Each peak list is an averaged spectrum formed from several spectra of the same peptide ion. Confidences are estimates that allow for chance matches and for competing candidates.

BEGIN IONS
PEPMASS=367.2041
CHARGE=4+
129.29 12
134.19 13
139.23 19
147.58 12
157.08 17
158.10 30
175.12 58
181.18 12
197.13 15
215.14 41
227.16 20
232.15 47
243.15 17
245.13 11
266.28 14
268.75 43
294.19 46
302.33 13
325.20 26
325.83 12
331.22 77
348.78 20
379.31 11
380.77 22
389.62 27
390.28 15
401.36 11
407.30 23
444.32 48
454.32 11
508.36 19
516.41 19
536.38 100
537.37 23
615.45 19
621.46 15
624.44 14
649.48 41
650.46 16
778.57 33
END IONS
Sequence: RHLELEPM[Oxidation]IVGR (99%)
PTMs: oxidation on M8
Formula: C63H108N20O18S
Calculated mass: 1464.7871 Da
Explained intensity: 74%
Residues the ladder does not order: R1-H2, P7-M8
Fragment matches: 175.12 y1, 232.15 y2, 331.22 y3, 444.32 y4, 294.19 b2, 147.58 b2++, 407.30 b3, 536.38 b4, 268.75 b4++, 649.48 b5, 325.20 b5++, 778.57 b6, 389.62 b6++, 157.08 y1-H2O, 158.10 y1-NH3, 215.14 y2-NH3, 380.77 b6-H2O++, 266.28 a2, 379.31 a3, 508.36 a4, 537.37 b4 M+1, 650.46 b5 M+1

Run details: Source organism: Zea mays. Peptides were fragmented with HCD. Fragment tolerance: 0.5 m/z.